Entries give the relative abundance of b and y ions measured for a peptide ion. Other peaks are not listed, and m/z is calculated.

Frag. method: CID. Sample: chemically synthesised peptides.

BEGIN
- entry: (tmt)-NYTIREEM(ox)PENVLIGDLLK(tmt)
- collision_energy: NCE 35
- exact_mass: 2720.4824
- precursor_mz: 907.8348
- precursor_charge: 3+
> 376.2757 = 40 y1
> 489.3598 = 20 y2
> 568.3009 = 30 b7²⁺
> 602.4438 = 70 y3
> 641.8186 = 10 b8²⁺
> 717.4708 = 20 y4
> 754.8663 = 30 b10²⁺
> 774.4922 = 100 y5
> 811.8878 = 30 b11²⁺
> 858.4762 = 20 y13²⁺
> 861.4219 = 30 b12²⁺
> 877.5093 = 30 b5
> 917.9640 = 50 b13²⁺
> 974.5060 = 60 b14²⁺
> 1000.6604 = 30 y7
> 1003.0167 = 20 b15²⁺
> 1060.5302 = 70 b16²⁺
> 1117.0723 = 30 b17²⁺
> 1173.6143 = 30 b18²⁺
> 1213.7717 = 10 y9
> 1282.6299 = 40 b8
END

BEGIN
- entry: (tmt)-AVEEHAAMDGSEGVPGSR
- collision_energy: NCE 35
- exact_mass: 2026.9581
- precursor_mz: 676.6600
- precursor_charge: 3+
> 262.1510 = 1 y2
> 301.2073 = 1 b1
> 319.1725 = 1 y3
> 398.2136 = 48 b5²⁺
> 400.2757 = 4 b2
> 416.2252 = 78 y4
> 433.7321 = 65 b6²⁺
> 469.2507 = 82 b7²⁺
> 515.2936 = 6 y5
> 529.3184 = 20 b3
> 534.7709 = 21 b8²⁺
> 546.2429 = 1 y11²⁺
> 572.3151 = 31 y6
> 581.7615 = 1 y12²⁺
> 592.2844 = 76 b9²⁺
> 617.2800 = 2 y13²⁺
> 620.7951 = 26 b10²⁺
> 658.3609 = 36 b4
> 664.3112 = 23 b11²⁺
> 685.8095 = 1 y14²⁺
> 701.3577 = 12 y7
> 728.8324 = 29 b12²⁺
> 750.3308 = 9 y15²⁺
> 757.3431 = 53 b13²⁺
> 788.3897 = 11 y8
> 795.4199 = 9 b5
> 806.8774 = 100 b14²⁺
> 814.8521 = 2 y16²⁺
> 845.4112 = 40 y9
> 855.4037 = 1 b15²⁺
> 866.4570 = 3 b6
> 883.9145 = 2 b16²⁺
> 927.4305 = 3 b17²⁺
> 937.4941 = 5 b7
> 960.4381 = 30 y10
> 1068.5345 = 2 b8
> 1091.4786 = 17 y11
> 1162.5157 = 18 y12
> 1233.5529 = 5 y13
END

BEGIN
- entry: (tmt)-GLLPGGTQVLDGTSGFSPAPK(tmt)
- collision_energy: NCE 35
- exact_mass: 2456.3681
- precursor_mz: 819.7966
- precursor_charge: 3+
> 321.2128 = 1 y4²⁺
> 364.7289 = 2 y5²⁺
> 376.2757 = 8 y1
> 400.2757 = 7 b2
> 466.7738 = 1 y7²⁺
> 473.3285 = 41 y2
> 510.2898 = 1 y8²⁺
> 513.3598 = 56 b3
> 544.3656 = 3 y3
> 560.8137 = 1 y9²⁺
> 589.3243 = 3 y10²⁺
> 610.4125 = 2 b4
> 641.4184 = 100 y4
> 646.8378 = 1 y11²⁺
> 667.4340 = 2 b5
> 703.3799 = 2 y12²⁺
> 724.4555 = 2 b6
> 728.4504 = 44 y5
> 752.9141 = 8 y13²⁺
> 825.5032 = 3 b7
> 867.4672 = 2 y15²⁺
> 875.5188 = 11 y6
> 895.9779 = 2 y16²⁺
> 932.5403 = 15 y7
> 953.5618 = 5 b8
> 973.0151 = 2 y18²⁺
> 1019.5723 = 6 y8
> 1052.6301 = 13 b9
> 1165.7142 = 9 b10
> 1177.6415 = 1 y10
> 1280.7412 = 8 b11
> 1337.7626 = 1 b12
> 1438.8103 = 4 b13
> 1729.9323 = 1 b16
END

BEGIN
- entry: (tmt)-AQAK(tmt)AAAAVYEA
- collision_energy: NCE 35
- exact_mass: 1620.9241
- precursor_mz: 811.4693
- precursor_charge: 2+
> 301.2073 = 1 b1
> 429.2659 = 5 b2
> 500.3030 = 20 b3
> 535.8398 = 22 b7²⁺
> 571.3583 = 25 b8²⁺
> 620.8925 = 15 b9²⁺
> 623.3035 = 1 y6
> 702.4242 = 17 b10²⁺
> 765.3777 = 1 y8
> 766.9455 = 100 b11²⁺
> 857.5609 = 2 b4
> 928.5980 = 3 b5
> 999.6351 = 4 b6
> 1070.6722 = 2 b7
> 1122.6356 = 1 y9
> 1141.7094 = 2 b8
> 1240.7778 = 1 b9
END

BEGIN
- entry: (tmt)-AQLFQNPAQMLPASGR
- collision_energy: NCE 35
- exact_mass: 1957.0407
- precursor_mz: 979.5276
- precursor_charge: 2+
> 301.2073 = 14 b1
> 319.1725 = 1 y3
> 390.2096 = 3 y4
> 429.2659 = 44 b2
> 430.2263 = 7 y8²⁺
> 465.7449 = 1 y9²⁺
> 487.2623 = 55 y5
> 514.2713 = 15 y10²⁺
> 542.3500 = 40 b3
> 571.2928 = 1 y11²⁺
> 600.3464 = 20 y6
> 635.3221 = 2 y12²⁺
> 689.4184 = 37 b4
> 708.8563 = 2 y13²⁺
> 731.3868 = 22 y7
> 765.3983 = 2 y14²⁺
> 817.4769 = 49 b5
> 829.4276 = 5 y15²⁺
> 859.4454 = 19 y8
> 930.4825 = 22 y9
> 931.5199 = 94 b6
> 1027.5353 = 100 y10
> 1028.5726 = 45 b7
> 1099.6097 = 15 b8
> 1141.5782 = 50 y11
> 1227.6683 = 24 b9
> 1269.6368 = 27 y12
> 1358.7089 = 28 b10
> 1416.7052 = 49 y13
> 1471.7928 = 49 b11
> 1529.7893 = 20 y14
> 1639.8828 = 5 b13
> 1657.8479 = 12 y15
> 1726.9148 = 2 b14
> 1783.9363 = 5 b15
END

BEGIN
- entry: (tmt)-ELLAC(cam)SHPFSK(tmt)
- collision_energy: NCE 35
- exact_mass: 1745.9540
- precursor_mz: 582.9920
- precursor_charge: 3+
> 354.2181 = 17 y4²⁺
> 359.2128 = 5 b1
> 376.2757 = 8 y1
> 422.7476 = 3 y5²⁺
> 463.3078 = 21 y2
> 466.2636 = 1 y6²⁺
> 472.2969 = 7 b2
> 520.7734 = 26 b7²⁺
> 546.2789 = 7 y7²⁺
> 569.2999 = 3 b8²⁺
> 585.3809 = 2 b3
> 610.3762 = 16 y3
> 638.3395 = 2 y9²⁺
> 642.8340 = 3 b9²⁺
> 656.4180 = 8 b4
> 686.3500 = 2 b10²⁺
> 694.8815 = 8 y10²⁺
> 707.4290 = 100 y4
> 816.4487 = 11 b5
> 844.4879 = 2 y5
> 903.4807 = 25 b6
> 1040.5397 = 9 b7
END

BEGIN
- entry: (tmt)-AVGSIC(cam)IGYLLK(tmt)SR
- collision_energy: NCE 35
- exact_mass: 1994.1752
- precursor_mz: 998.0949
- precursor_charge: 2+
> 301.2073 = 22 b1
> 400.2757 = 31 b2
> 457.2972 = 19 b3
> 533.3345 = 2 y7²⁺
> 544.3292 = 46 b4
> 619.4089 = 17 y3
> 657.4133 = 39 b5
> 669.8919 = 11 y9²⁺
> 726.4339 = 15 y10²⁺
> 732.4929 = 27 y4
> 769.9500 = 7 y11²⁺
> 798.4607 = 16 y12²⁺
> 817.4440 = 52 b6
> 845.5770 = 24 y5
> 847.9949 = 28 y13²⁺
> 867.5231 = 33 b12²⁺
> 911.0391 = 33 b13²⁺
> 930.5280 = 42 b7
> 987.5494 = 8 b8
> 1008.6403 = 14 y6
> 1065.6617 = 100 y7
> 1150.6128 = 18 b9
> 1178.7458 = 42 y8
> 1263.6969 = 23 b10
> 1338.7765 = 96 y9
> 1376.7809 = 16 b11
> 1451.8606 = 32 y10
> 1538.8926 = 24 y11
> 1595.9141 = 92 y12
> 1694.9824 = 52 y13
> 1734.0388 = 13 b12
> 1821.0708 = 22 b13
END

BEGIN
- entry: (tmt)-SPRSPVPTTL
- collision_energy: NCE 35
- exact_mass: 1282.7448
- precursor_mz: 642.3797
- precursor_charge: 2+
> 233.1496 = 15 y2
> 317.2022 = 27 b1
> 334.1973 = 3 y3
> 377.7241 = 3 b5²⁺
> 414.2550 = 2 b2
> 427.2583 = 38 b6²⁺
> 431.2500 = 57 y4
> 475.7847 = 21 b7²⁺
> 484.2822 = 4 y9²⁺
> 526.3085 = 38 b8²⁺
> 530.3184 = 2 y5
> 570.3561 = 15 b3
> 576.8323 = 88 b9²⁺
> 627.3712 = 57 y6
> 657.3881 = 7 b4
> 714.4033 = 6 y7
> 754.4409 = 2 b5
> 853.5093 = 100 b6
> 870.5043 = 1 y8
> 950.5621 = 2 b7
> 967.5571 = 64 y9
> 1051.6097 = 11 b8
> 1152.6575 = 1 b9
END

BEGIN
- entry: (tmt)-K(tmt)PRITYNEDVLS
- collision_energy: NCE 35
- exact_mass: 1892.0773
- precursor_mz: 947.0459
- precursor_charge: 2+
> 587.4281 = 24 b1
> 666.4136 = 3 b7²⁺
> 730.9349 = 9 b8²⁺
> 788.4484 = 100 b9²⁺
> 837.9826 = 26 b10²⁺
> 839.3781 = 1 y7
> 840.5820 = 1 b3
> 894.5247 = 39 b11²⁺
> 1306.6637 = 7 y11
END

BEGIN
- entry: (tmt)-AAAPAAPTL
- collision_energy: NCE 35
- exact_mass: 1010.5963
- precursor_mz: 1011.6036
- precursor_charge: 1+
> 301.2073 = 4 b1
> 330.2024 = 4 y3
> 372.2444 = 17 b2
> 401.2395 = 1 y4
> 443.2816 = 48 b3
> 540.3343 = 5 b4
> 569.3293 = 13 y6
> 611.3714 = 45 b5
> 640.3665 = 5 y7
> 682.4086 = 100 b6
> 779.4613 = 1 b7
> 880.5090 = 9 b8
END

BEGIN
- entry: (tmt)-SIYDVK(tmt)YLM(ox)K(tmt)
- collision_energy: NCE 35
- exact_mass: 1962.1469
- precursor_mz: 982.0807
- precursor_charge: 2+
> 317.2022 = 6 b1
> 376.2757 = 19 y1
> 430.2863 = 11 b2
> 523.3112 = 8 y2
> 578.8619 = 6 y5²⁺
> 582.8551 = 5 b6²⁺
> 593.3496 = 15 b3
> 628.3961 = 60 y6²⁺
> 636.3952 = 12 y3
> 664.3867 = 3 b7²⁺
> 708.3766 = 100 b4
> 720.9288 = 13 b8²⁺
> 767.4412 = 5 y8²⁺
> 794.4465 = 4 b9²⁺
> 799.4586 = 20 y4
> 807.4450 = 14 b5
> 823.9832 = 12 y9²⁺
> 1156.7164 = 17 y5
> 1164.7029 = 25 b6
> 1255.7848 = 55 y6
> 1327.7662 = 17 b7
> 1370.8118 = 11 y7
> 1440.8502 = 31 b8
> 1533.8751 = 10 y8
> 1587.8856 = 11 b9
> 1646.9592 = 3 y9
END

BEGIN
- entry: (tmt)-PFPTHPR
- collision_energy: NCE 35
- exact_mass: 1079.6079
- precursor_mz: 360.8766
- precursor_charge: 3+
> 175.1190 = 100 y1
> 205.1190 = 12 y3²⁺
> 255.6428 = 3 y4²⁺
> 272.1717 = 50 y2
> 304.1692 = 17 y5²⁺
> 327.2230 = 6 b1
> 377.7034 = 5 y6²⁺
> 405.2290 = 17 b5²⁺
> 409.2306 = 37 y3
> 453.7554 = 3 b6²⁺
> 474.2914 = 46 b2
> 510.2783 = 22 y4
> 607.3311 = 4 y5
> 672.3918 = 10 b4
END

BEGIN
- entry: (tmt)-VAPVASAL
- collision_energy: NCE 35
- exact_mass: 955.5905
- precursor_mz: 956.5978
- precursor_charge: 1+
> 329.2386 = 33 b1
> 361.2082 = 1 y4
> 400.2757 = 86 b2
> 497.3285 = 18 b3
> 557.3293 = 27 y6
> 596.3969 = 70 b4
> 628.3665 = 31 y7
> 667.4340 = 92 b5
> 754.4661 = 90 b6
> 825.5032 = 100 b7
END

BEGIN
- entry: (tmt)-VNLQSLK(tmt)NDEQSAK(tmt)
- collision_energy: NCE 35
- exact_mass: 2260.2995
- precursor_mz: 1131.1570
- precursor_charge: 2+
> 329.2386 = 2 b1
> 376.2757 = 15 y1
> 443.2816 = 9 b2
> 447.3128 = 9 y2
> 534.3448 = 15 y3
> 556.3656 = 10 b3
> 621.4027 = 1 b7²⁺
> 662.4034 = 14 y4
> 684.4242 = 19 b4
> 689.3906 = 3 y8²⁺
> 735.9377 = 18 b9²⁺
> 745.9326 = 3 y9²⁺
> 771.4562 = 12 b5
> 789.4486 = 8 y10²⁺
> 791.4460 = 72 y5
> 800.4590 = 6 b10²⁺
> 853.4779 = 6 y11²⁺
> 864.4882 = 5 b11²⁺
> 884.5403 = 10 b6
> 906.4730 = 12 y6
> 908.0043 = 10 b12²⁺
> 910.0199 = 12 y12²⁺
> 943.5228 = 11 b13²⁺
> 967.0414 = 37 y13²⁺
> 1020.5159 = 28 y7
> 1241.7982 = 22 b7
> 1355.8411 = 16 b8
> 1377.7738 = 24 y8
> 1470.8680 = 100 b9
> 1490.8579 = 13 y9
> 1577.8899 = 28 y10
> 1599.9106 = 18 b10
> 1705.9485 = 10 y11
> 1727.9692 = 15 b11
> 1815.0012 = 7 b12
> 1819.0326 = 6 y12
> 1886.0383 = 15 b13
> 1933.0754 = 15 y13
END